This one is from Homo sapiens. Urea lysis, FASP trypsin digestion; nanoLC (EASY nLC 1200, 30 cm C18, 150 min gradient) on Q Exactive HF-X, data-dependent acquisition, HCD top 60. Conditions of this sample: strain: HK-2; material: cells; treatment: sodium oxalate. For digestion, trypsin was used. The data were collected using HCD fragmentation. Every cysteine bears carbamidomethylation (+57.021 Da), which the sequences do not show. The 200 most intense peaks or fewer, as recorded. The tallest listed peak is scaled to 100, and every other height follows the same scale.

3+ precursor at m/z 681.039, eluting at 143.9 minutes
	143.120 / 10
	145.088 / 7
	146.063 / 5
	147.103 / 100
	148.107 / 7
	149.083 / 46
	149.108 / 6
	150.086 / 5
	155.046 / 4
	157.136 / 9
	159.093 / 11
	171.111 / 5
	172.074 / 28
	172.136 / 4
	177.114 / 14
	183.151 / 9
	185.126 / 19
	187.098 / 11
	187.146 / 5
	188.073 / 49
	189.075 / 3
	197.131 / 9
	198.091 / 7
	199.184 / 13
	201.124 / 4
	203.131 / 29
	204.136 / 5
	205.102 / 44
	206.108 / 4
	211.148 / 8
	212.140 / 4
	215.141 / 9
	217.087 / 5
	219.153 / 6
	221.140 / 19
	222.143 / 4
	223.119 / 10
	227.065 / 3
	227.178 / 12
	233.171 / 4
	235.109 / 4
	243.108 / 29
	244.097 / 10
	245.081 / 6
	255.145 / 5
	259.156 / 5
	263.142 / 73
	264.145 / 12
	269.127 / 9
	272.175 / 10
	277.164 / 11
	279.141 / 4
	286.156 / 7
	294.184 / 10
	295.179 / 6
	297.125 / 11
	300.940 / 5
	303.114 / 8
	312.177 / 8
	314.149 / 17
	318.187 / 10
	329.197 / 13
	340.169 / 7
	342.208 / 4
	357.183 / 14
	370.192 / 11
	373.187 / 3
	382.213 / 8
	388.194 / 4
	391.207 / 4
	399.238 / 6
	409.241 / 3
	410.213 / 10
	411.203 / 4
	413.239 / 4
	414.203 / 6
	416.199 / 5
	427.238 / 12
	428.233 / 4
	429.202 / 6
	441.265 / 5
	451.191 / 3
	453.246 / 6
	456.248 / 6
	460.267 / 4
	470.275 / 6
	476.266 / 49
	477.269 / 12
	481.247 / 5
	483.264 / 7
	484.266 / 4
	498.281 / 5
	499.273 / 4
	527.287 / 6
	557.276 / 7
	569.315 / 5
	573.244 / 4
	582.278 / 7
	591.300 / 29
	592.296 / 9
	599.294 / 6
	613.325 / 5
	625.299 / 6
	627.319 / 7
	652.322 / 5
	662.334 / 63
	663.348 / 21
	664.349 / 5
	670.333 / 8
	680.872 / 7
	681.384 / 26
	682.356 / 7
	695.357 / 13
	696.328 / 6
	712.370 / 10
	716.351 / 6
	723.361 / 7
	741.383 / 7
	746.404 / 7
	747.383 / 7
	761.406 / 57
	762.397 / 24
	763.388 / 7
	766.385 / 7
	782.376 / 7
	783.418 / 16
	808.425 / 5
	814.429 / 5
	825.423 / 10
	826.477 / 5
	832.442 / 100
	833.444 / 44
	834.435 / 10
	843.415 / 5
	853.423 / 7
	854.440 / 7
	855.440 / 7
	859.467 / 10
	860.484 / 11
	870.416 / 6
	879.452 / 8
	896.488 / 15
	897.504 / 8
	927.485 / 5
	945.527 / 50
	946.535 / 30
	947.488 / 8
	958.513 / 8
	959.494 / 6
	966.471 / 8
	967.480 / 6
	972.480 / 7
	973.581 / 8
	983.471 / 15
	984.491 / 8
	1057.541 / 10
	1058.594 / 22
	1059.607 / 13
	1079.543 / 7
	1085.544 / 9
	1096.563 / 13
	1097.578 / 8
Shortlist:
- GNAALAELDQLLAVADFGPR: very strong
Monoisotopic mass: 2040.0640 Da | Explained intensity: 35% | Organism: Homo sapiens | Measured neutral mass: 2040.095 Da | Order not shown by the fragments: G1-N2, L8-Q10, P19-R20
What each peak is:
272.175 y2
329.197 y3
476.266 y4
591.300 y5
662.334 y6
761.406 y7
832.442 y8
945.527 y9
1058.594 y10
172.074 b2
243.108 b3
314.149 b4
427.238 b5
498.281 b6
627.319 b7
1096.563 b11
255.145 y2-NH3
814.429 y8-H2O
155.046 b2-NH3
297.125 b4-NH3
410.213 b5-NH3
481.247 b6-NH3
966.471 b10-NH3
1079.543 b11-NH3
286.156 a4
399.238 a5
470.275 a6
357.183 internal LDQ
429.202 internal AELD
477.269 y4 M+1
833.444 y8 M+1
946.535 y9 M+1
967.480 b10-NH3 M+1